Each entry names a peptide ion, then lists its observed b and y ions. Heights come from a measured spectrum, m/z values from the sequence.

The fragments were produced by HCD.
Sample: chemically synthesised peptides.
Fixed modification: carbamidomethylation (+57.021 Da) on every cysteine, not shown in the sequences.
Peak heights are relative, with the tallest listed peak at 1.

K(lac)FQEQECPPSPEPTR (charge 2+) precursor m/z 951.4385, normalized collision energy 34
-----
175.119(0.111) = y1
348.192(0.177) = b2
373.219(0.185) = y3
440.730(0.072) = y8^2+
476.250(0.213) = b3
599.315(0.188) = y5
605.293(0.061) = b4
686.347(0.039) = y6
783.400(0.137) = y7
862.394(0.035) = b6
880.452(1.000) = y8
-----

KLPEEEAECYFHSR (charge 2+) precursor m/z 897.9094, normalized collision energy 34
-----
175.119(0.365) = y1
262.151(0.240) = y2
399.206(0.271) = b7^2+
399.210(0.271) = y3
546.278(0.212) = y4
664.272(0.123) = y10^2+
709.342(0.135) = y5
728.794(0.125) = y11^2+
777.320(1.000) = y12^2+
833.862(0.103) = y13^2+
869.372(0.413) = y6
998.415(0.395) = y7
1069.452(0.538) = y8
1198.495(0.406) = y9
1327.537(0.553) = y10
1456.580(0.305) = y11
1553.633(0.811) = y12
1666.717(0.091) = y13
-----

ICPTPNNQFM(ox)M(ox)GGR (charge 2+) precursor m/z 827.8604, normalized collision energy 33
-----
175.119(0.351) = y1
289.162(0.145) = y3
436.197(0.104) = y4
543.726(0.060) = y9^2+
583.233(0.123) = y5
592.253(1.000) = y10^2+
642.777(0.080) = y11^2+
691.303(0.202) = y12^2+
730.301(0.158) = y6
972.403(0.165) = y8
1086.446(0.125) = y9
1183.498(0.617) = y10
1381.599(0.333) = y12
-----

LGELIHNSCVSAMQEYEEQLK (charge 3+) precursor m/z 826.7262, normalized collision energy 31
-----
147.113(0.448) = y1
171.113(0.322) = b2
259.153(0.005) = y4^2+
260.197(0.211) = y2
300.155(0.512) = b3
332.195(0.010) = b6^2+
388.255(0.295) = y3
413.239(0.304) = b4
432.732(0.012) = b8^2+
512.748(0.164) = b9^2+
517.298(0.354) = y4
526.324(0.060) = b5
533.756(0.027) = y8^2+
562.282(0.169) = b10^2+
599.276(0.007) = y9^2+
605.798(0.104) = b11^2+
641.316(0.072) = b12^2+
646.341(0.433) = y5
663.382(0.099) = b6
777.425(0.176) = b7
809.404(1.000) = y6
835.387(0.085) = b15^2+
851.377(0.012) = y14^2+
864.457(0.124) = b8
938.447(0.703) = y7
1024.488(0.343) = b9
1033.469(0.077) = y17^2+
1066.505(0.670) = y8
1123.556(0.231) = b10
1154.533(0.034) = y19^2+
1197.546(0.298) = y9
1210.589(0.024) = b11
1268.583(0.092) = y10
1281.626(0.281) = b12
1355.615(0.321) = y11
1412.666(0.109) = b13
1454.683(0.055) = y12
1540.725(0.019) = b14
-----

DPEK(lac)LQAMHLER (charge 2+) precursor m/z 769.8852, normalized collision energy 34
-----
175.119(0.643) = y1
213.087(0.324) = b2
304.162(0.214) = y2
342.130(0.489) = b3
417.246(0.203) = y3
542.246(0.320) = b4
554.305(0.283) = y4
599.324(0.103) = y9^2+
655.330(0.171) = b5
685.345(0.272) = y5
712.372(0.126) = y11^2+
756.382(0.568) = y6
884.441(0.937) = y7
997.525(1.000) = y8
1197.641(0.351) = y9
1326.683(0.161) = y10
-----

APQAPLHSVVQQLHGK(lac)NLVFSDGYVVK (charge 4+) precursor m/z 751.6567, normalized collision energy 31
-----
147.113(0.397) = y1
169.097(0.284) = b2
173.128(0.321) = y3^2+
246.181(0.265) = y2
283.171(0.055) = y5^2+
297.156(0.274) = b3
345.250(0.058) = y3
368.193(0.090) = b4
401.714(0.045) = b8^2+
451.248(0.049) = b9^2+
564.812(0.028) = b11^2+
565.334(0.378) = y5
588.657(0.071) = b16^3+
626.004(0.047) = y16^3+
626.671(0.216) = b17^3+
664.366(0.077) = b18^3+
680.361(0.188) = y6
685.383(0.101) = b13^2+
701.713(0.047) = y18^3+
767.393(0.436) = y7
775.422(0.052) = b21^3+
802.421(0.421) = b8
809.432(0.038) = y21^3+
817.930(0.017) = y14^2+
832.771(0.089) = b23^3+
874.473(0.021) = y15^2+
882.481(0.088) = b16^2+
901.489(0.077) = b9
903.157(0.112) = y24^3+
914.462(1.000) = y8
939.503(0.428) = b17^2+
945.843(0.066) = y25^3+
978.194(0.055) = y26^3+
996.045(0.433) = b18^2+
1013.530(0.149) = y9
1045.579(0.337) = b19^2+
1126.614(0.027) = y10
1128.616(0.062) = b11
1145.115(0.149) = y20^2+
1213.645(0.091) = y21^2+
1240.657(0.067) = y11
1330.185(0.012) = b24^2+
1369.759(0.024) = b13
1497.795(0.028) = y13
1634.854(0.062) = y14
-----

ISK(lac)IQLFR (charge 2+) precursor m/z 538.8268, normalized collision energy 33
-----
175.119(0.650) = y1
201.123(0.183) = b2
322.187(0.372) = y2
435.271(0.694) = y3
563.330(1.000) = y4
676.414(0.699) = y5
-----

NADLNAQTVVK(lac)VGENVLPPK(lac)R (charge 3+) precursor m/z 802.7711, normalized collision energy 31
-----
175.119(0.317) = y1
186.087(0.181) = b2
236.648(0.027) = y3^2+
285.174(0.307) = y4^2+
301.114(0.126) = b3
341.716(0.015) = y5^2+
375.235(0.055) = y2
414.198(0.035) = b4
472.288(0.124) = y3
528.241(0.056) = b5
541.304(0.008) = y9^2+
569.341(1.000) = y4
599.278(0.066) = b6
613.822(0.049) = b11^2+
663.357(0.011) = b12^2+
682.425(0.344) = y5
727.337(0.050) = b7
756.389(0.021) = b14^2+
781.493(0.058) = y6
828.385(0.049) = b8
862.944(0.003) = b16^2+
895.536(0.061) = y7
927.453(0.029) = b9
1024.579(0.067) = y8
1026.521(0.049) = b10
1081.600(0.394) = y9
1180.668(0.081) = y10
1226.638(0.026) = b11
1325.706(0.031) = b12
1380.785(0.020) = y11
1479.853(0.008) = y12
-----

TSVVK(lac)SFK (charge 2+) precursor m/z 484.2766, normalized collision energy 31
-----
147.113(0.352) = y1
189.087(0.581) = b2
288.155(0.156) = b3
291.168(0.044) = y4^2+
294.181(0.190) = y2
340.703(0.086) = y5^2+
381.213(0.331) = y3
387.224(0.090) = b4
390.237(0.086) = y6^2+
411.224(0.111) = b7^2+
433.753(0.040) = y7^2+
581.329(0.565) = y4
680.398(1.000) = y5
779.466(0.786) = y6
866.498(0.330) = y7
-----

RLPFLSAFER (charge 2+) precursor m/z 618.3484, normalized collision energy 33
-----
175.119(0.996) = y1
270.192(0.211) = b2
304.162(0.127) = y2
483.756(0.161) = y8^2+
627.398(0.153) = b5
722.383(0.173) = y6
785.467(0.250) = b7
869.452(0.145) = y7
932.535(0.121) = b8
966.504(1.000) = y8
1061.578(0.516) = b9
1079.588(0.521) = y9
-----

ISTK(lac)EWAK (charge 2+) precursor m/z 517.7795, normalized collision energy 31
-----
147.113(0.273) = y1
201.123(0.323) = b2
218.150(0.203) = y2
302.171(0.078) = b3
367.198(0.056) = y5^2+
404.229(0.323) = y3
417.721(0.128) = y6^2+
461.237(0.027) = y7^2+
533.272(0.314) = y4
733.388(0.248) = y5
834.436(0.574) = y6
888.446(0.003) = b7
921.468(1.000) = y7
-----

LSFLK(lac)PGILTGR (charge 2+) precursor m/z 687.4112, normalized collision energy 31
-----
175.119(0.054) = y1
201.123(0.044) = b2
232.140(0.010) = y2
333.188(0.016) = y3
348.192(0.147) = b3
357.219(0.057) = y7^2+
408.237(0.005) = b7^2+
446.272(0.027) = y4
457.277(0.047) = y8^2+
461.276(0.107) = b4
521.321(0.004) = b9^2+
559.356(0.009) = y5
587.353(0.023) = y10^2+
616.378(0.043) = y6
661.392(0.037) = b5
713.430(1.000) = y7
758.445(0.011) = b6
913.547(0.187) = y8
1026.631(0.081) = y9
1173.699(0.051) = y10
1260.731(0.007) = y11
-----

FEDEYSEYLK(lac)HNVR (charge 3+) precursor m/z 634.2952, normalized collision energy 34
-----
175.119(0.687) = y1
274.187(0.104) = y2
277.118(0.492) = b2
363.206(0.112) = y5^2+
388.230(0.360) = y3
392.145(0.245) = b3
419.748(0.107) = y6^2+
501.280(0.149) = y7^2+
521.188(0.059) = b4
525.289(1.000) = y4
565.801(0.090) = y8^2+
609.317(0.398) = y9^2+
690.849(0.387) = y10^2+
725.405(0.889) = y5
755.370(0.131) = y11^2+
812.884(0.319) = y12^2+
838.489(0.645) = y6
877.405(0.154) = y13^2+
1001.553(0.690) = y7
1130.595(0.285) = y8
1217.627(0.696) = y9
1380.691(0.185) = y10
-----